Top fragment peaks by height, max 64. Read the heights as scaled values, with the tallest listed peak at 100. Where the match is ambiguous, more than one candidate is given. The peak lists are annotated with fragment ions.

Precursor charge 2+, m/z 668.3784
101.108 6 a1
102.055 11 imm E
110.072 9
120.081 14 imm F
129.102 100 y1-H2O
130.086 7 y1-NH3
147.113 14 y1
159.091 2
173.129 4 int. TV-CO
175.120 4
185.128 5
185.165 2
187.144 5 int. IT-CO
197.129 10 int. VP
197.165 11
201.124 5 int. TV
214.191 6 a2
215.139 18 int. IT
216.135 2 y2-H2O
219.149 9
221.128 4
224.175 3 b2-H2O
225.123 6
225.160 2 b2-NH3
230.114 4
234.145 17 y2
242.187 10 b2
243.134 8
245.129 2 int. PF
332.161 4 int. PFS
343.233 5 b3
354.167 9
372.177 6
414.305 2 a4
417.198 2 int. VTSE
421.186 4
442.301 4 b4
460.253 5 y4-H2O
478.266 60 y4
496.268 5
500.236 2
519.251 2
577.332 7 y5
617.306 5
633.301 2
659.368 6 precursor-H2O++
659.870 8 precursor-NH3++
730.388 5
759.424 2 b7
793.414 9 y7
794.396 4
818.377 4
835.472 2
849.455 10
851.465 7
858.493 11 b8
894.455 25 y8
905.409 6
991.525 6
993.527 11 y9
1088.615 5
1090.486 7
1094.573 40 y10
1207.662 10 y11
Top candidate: KITVTSEVPFSK (prob. 0.99)
Modified residues: none
Molecular formula: C61H102N14O19
Intensity explained: 74%
Source protein: Large ribosomal subunit protein eL22 (RPL22, P35268)
Protein positions: 69-80
Order not shown by the fragments: S6-E7, P9-F10

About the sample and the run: The analysed material came from Homo sapiens. Precursor fragmentation: HCD.